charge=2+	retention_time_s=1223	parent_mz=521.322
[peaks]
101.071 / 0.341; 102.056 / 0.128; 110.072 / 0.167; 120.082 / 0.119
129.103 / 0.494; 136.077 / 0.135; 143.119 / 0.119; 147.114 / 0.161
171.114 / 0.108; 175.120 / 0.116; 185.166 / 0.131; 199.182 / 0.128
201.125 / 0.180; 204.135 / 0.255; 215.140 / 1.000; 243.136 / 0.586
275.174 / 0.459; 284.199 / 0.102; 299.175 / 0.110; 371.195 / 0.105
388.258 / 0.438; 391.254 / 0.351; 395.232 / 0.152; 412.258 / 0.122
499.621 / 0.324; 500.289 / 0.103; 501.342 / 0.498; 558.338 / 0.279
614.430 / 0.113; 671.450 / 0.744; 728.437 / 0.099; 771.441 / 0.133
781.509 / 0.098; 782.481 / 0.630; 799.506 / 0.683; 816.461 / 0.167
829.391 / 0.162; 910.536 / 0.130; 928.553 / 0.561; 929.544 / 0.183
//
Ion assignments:
| m/z | ion |
|---|---|
| 147.11 | y1+ +K |
| 204.14 | y2+ +G |
| 275.17 | y3+ +A |
| 388.26 | y4+ +L |
| 501.34 | y5+ +L |
| 614.43 | y6+ +I |
| 671.45 | y7+ +G |
| 799.51 | y8+ +Q |
| 928.55 | y9+ +E |
| 243.14 | b2+ +IE |
| 371.20 | b3+ +Q |
| 129.10 | y1-H2O+ |
| 782.48 | y8-NH3+ |
| 910.54 | y9-H2O+ |
| 215.14 | a2+ |
| 143.12 | internal GI-CO |
| 171.11 | internal GI |
| 284.20 | internal GIL |
| 299.18 | internal QGI |
| 412.26 | internal QGIL |
| 101.07 | Imm-Q |
| 102.06 | Imm-E |
ID: IEQGILLAGK
Match confidence: 0.99
Modified residues: none
Organism: Acididesulfobacillus acetoxydans
Precursor neutral mass: 1040.629 Da
Residues whose order the peaks leave open: none

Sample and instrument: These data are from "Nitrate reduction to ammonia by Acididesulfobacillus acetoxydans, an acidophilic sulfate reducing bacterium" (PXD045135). This sample is of Acididesulfobacillus acetoxydans origin. Protein cleavage by trypsin. Measured on Orbitrap Exploris 480 (HCD).